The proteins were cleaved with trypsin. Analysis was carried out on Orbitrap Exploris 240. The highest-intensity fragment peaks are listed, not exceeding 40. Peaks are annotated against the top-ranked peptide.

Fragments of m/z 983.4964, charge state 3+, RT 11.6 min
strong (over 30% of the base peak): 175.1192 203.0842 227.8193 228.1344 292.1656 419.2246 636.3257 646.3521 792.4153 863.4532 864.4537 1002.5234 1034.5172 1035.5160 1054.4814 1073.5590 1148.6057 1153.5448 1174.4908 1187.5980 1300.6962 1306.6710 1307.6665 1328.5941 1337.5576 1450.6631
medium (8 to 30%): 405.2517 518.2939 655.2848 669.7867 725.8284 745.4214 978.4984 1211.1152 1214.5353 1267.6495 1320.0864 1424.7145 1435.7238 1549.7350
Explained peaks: 419.2246 is y4; 518.2939 is y5 +V; 646.3521 is y6 +Q; 745.4214 is y7 +V; 1002.5234 is y9 +EQ; 1073.5590 is y10 +A; 1187.5980 is y11 +N; 1300.6962 is y12 +I; 1174.4908 is b11; 1337.5576 is b12 +Y; 725.8284 is b13++ +I
Rank 1: TSYTPHVDTGDYIVVINAEQVQVTGNK 0.90
Precursor mass error: +3.7 ppm; Matched intensity: 28%; Observed mass: 2947.467 Da; Residues whose order the peaks leave open: T1-D11, E19-Q20, T24-K27
Likely co-fragmented peptide: YKLDDMSYHNNEEGTLGNAGVGAFWR, 3+, precursor 982.11. Ions: 175.1192 is y1; 292.1656 is b2; 405.2517 is b3; 636.3257 is y5; 792.4153 is y7; 863.4532 is y8; 1034.5172 is y10